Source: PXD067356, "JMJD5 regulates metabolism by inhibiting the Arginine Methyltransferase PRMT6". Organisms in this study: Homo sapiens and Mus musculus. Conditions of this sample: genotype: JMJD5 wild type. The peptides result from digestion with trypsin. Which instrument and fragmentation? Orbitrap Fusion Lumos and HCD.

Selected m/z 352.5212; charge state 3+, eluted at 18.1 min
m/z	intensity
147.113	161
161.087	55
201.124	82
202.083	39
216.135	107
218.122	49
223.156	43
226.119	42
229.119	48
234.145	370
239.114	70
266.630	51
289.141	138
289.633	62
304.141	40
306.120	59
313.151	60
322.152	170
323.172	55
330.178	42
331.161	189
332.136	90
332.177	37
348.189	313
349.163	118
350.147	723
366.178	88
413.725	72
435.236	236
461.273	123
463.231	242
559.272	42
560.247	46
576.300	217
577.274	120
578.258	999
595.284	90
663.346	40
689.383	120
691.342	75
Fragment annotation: 578.26: b5-NH3 | 350.15: b3-NH3 | 234.15: y2 | 348.19: y3 | 463.23: b4-NH3 | 576.30: y5 | 331.16: y3-NH3 | 147.11: y1 | 289.14: b5-H2O^2+ | 461.27: y4 | 577.27: b5-H2O | 689.38: y6 | 349.16: b3-H2O | 216.14: y2-H2O | 595.28: b5 | 366.18: internal HID | 201.12: internal ID-CO | 691.34: b6-NH3 | 413.73: y7^2+ | 239.11: internal TH | 289.63: b5-NH3^2+ | 229.12: internal ID | 559.27: y5-NH3 | 330.18: y3-H2O | 202.08: internal NS
Putative peptide: QTHIDINSK (99%)
Modified residues: none
Molecular formula: C44H74N14O16
Calculated mass: 1054.5407 Da
Mass error: +1.0 ppm
Bonds covered: 7 of 8
Observed mass: 1054.542 Da